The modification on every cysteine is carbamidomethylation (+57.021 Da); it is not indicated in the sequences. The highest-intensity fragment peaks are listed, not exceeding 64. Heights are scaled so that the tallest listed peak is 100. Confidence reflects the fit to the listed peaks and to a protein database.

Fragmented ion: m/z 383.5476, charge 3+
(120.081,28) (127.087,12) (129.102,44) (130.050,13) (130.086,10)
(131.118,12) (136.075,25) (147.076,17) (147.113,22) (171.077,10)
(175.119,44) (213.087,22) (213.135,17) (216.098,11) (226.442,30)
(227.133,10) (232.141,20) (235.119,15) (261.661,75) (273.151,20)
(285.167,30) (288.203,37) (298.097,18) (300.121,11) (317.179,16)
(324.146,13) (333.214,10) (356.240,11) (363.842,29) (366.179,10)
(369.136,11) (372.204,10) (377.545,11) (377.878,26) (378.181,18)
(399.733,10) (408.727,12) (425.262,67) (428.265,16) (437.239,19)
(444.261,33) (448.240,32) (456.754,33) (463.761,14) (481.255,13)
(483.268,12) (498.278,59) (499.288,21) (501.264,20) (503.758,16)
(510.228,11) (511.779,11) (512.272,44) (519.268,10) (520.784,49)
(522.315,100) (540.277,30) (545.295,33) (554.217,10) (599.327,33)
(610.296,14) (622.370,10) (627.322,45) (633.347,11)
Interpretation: RQVNEPHIR - 99%
Mods: none
Molecular formula: C48H81N19O14
Precursor mass error: -0.1 ppm
Intensity explained: 39%
Bonds covered: 6 of 8
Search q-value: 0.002
From protein: Collagen alpha-1(VI) chain (COL6A1, P12109)
Measured neutral mass: 1147.621 Da
Peptide ends: one end was not made by the enzyme
Stretches of unproven order: R1-Q2, V3-N4
Assignments: y1 (175.119), y3²⁺ (213.135), y4²⁺ (261.661), b2 (285.167), y2 (288.203), y5-H2O²⁺ (317.179), a3 (356.240), precursor-H2O³⁺ (377.545), y3 (425.262), b4-NH3 (481.255), b4 (498.278), y4 (522.315), a5 (599.327), b5-NH3 (610.296), b5 (627.322), y5-H2O (633.347)

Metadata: Taxonomy: Homo sapiens. Sample conditions: material: decellularized placental extracellular matrix. Enzyme: trypsin. Measured on Orbitrap Exploris 480.